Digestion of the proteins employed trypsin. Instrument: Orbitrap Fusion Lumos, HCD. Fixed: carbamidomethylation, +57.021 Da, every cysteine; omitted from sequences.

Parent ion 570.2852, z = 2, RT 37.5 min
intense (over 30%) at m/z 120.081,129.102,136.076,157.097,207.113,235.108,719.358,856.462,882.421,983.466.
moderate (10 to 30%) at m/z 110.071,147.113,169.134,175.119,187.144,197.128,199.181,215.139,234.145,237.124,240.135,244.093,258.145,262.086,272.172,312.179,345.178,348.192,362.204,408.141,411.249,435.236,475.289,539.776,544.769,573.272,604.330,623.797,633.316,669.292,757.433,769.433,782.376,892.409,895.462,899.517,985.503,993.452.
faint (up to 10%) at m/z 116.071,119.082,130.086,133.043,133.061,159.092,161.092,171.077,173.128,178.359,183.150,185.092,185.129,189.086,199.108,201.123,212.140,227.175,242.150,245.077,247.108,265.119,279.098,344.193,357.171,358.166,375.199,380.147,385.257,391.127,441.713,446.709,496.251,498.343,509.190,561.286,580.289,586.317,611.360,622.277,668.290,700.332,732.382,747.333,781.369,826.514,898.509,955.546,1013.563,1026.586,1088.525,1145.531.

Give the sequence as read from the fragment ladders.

The precursor at m/z 570.2852, charge 2+, has a neutral mass of 1138.556 Da.

Series: y; read from: C-terminus; start: water plus a proton (19.018):
y1 147.113: +128.095 = K
y2 234.145: +87.032 = S
y3 362.204: +128.059 = Q
y4 475.289: +113.085 = L/I
y5 604.330: +129.041 = E
y6 719.358: +115.028 = D
y7 882.421: +163.063 = Y
y8 983.466: +101.045 = T
Step from the last y ion to MH+: 156.10 = a gap, perhaps R, or G + V

b ions in order from the N-terminus, measured from a proton (1.007):
b ion 157.097: +156.090 = a gap, perhaps R, or G + V
b ion 258.145: +101.048 = T
b ion 993.452: +735.307 = an open gap
End of the b ladder to MH+ - H2O: 128.10 = K

Putting the steps together: <156.090>TYDELQSK. This is not a full sequence. Read L as L or I.

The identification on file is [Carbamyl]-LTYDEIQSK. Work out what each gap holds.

156.090: [Carbamyl]-L, 156.090 by calculation
Calculated mass 1138.551 Da; observed 1138.556 Da.

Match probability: 90%
Fragment ions: 147.113 is y1 | 234.145 is y2 | 362.204 is y3 | 475.289 is y4 | 604.330 is y5 | 719.358 is y6 | 882.421 is y7 | 441.713 is y7 2+ | 983.466 is y8 | 157.097 is b1 | 258.145 is b2 | 993.452 is b8 | 130.086 is y1-NH3 | 344.193 is y3-H2O | 345.178 is y3-NH3 | 586.317 is y5-H2O | 240.135 is b2-H2O | 129.102 is a1 | 237.124 is internal TY-CO | 242.150 is internal IQ | 245.077 is internal DE | 247.108 is internal TY-H2O | 265.119 is internal TY | 279.098 is internal YD | 380.147 is internal TYD | 408.141 is internal YDE | 509.190 is internal TYDE | 136.076 is immonium Y